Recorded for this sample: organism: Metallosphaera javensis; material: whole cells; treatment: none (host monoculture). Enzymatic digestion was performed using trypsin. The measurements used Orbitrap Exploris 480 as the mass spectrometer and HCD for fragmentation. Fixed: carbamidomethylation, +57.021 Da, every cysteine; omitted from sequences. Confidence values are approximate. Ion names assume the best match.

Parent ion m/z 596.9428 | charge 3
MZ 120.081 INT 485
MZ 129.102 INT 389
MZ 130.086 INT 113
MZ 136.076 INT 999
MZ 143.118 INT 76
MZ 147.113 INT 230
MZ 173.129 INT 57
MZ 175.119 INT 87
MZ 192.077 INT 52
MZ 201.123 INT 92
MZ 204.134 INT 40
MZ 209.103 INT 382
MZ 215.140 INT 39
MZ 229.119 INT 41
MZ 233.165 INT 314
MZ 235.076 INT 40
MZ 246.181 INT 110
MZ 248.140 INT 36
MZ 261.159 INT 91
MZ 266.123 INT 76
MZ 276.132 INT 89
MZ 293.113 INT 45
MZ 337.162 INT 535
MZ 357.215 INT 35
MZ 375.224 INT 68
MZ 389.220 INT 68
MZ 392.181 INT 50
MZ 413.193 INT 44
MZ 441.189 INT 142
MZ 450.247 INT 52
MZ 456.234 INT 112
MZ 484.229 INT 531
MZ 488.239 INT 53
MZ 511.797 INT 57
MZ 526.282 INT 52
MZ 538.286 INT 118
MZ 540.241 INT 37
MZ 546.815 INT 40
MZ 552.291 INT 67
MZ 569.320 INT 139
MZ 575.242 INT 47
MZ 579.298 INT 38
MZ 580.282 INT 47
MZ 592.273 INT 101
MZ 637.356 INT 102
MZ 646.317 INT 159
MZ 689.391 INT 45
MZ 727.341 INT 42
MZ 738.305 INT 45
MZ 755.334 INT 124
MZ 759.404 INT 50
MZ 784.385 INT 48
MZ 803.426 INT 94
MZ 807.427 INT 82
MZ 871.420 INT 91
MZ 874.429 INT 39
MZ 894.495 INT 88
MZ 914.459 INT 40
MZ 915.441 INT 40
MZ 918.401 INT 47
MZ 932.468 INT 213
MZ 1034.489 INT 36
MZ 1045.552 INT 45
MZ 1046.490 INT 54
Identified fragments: 147.113 is y1; 246.181 is y2; 375.224 is y3; 538.286 is y4; 637.356 is y5; 784.385 is y6; 871.420 is y7; 1034.489 is y8; 592.273 is b5; 755.334 is b6; 918.401 is b7; 129.102 is y1-H2O; 130.086 is y1-NH3; 357.215 is y3-H2O; 807.427 is y7-CH4SO; 575.242 is b5-NH3; 738.305 is b6-NH3; 727.341 is a6; 392.181 is int(VYE); 136.076 is Imm-Y
Peptide call: KYDQGYYSM(+15.99)VYEVK
Conf.: high
Not ruled out: n/a
Formula: C82H117N17O26S | Calculated monoisotopic mass: 1787.8076 Da | Precursor neutral mass: 1787.807 Da | Order not fixed by the main ion series: K1-G5